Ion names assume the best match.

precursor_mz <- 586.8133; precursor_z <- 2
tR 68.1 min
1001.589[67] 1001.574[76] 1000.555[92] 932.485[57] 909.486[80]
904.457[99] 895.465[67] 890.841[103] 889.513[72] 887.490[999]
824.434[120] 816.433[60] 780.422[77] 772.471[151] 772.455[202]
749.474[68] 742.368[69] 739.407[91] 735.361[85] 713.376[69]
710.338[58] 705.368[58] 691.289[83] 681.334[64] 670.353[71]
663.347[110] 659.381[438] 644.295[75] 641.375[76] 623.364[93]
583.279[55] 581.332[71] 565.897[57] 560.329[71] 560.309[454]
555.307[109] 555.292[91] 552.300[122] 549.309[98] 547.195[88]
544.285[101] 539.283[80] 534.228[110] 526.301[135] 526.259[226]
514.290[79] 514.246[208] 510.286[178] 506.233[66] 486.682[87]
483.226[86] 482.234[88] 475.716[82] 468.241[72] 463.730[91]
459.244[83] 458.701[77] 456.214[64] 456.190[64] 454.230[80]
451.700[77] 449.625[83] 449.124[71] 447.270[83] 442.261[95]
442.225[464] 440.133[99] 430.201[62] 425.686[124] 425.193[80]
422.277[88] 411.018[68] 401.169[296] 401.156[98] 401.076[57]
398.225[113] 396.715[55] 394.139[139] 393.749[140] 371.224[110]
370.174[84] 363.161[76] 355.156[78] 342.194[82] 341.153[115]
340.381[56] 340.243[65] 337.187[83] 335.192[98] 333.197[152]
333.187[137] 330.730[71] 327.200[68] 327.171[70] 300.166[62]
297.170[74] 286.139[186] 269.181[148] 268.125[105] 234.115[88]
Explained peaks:
  333.187 y2
  560.309 y4
  659.381 y5
  772.471 y6
  887.490 y7
  1000.555 y8
  286.139 b3
  401.169 b4
  514.246 b5
  268.125 b3-H2O
  710.338 b7-NH3
  327.200 int LVN
  442.225 int DLVN
Putative peptide: DGLDLVNIWK, confident
PTMs: none; Elemental formula: C54H85N13O16; Error: -9.9 ppm; Matched intensity: 32%; Neutral mass: 1171.612 Da; Residues the ladder does not order: D1-G2, N7-I8, W9-K10

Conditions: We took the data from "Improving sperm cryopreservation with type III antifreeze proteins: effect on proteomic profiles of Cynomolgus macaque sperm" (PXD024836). Conditions of this sample: organism: Macaca fascicularis; material: sperm. Digestion: trypsin. Instrument for these spectra: timsTOF Pro.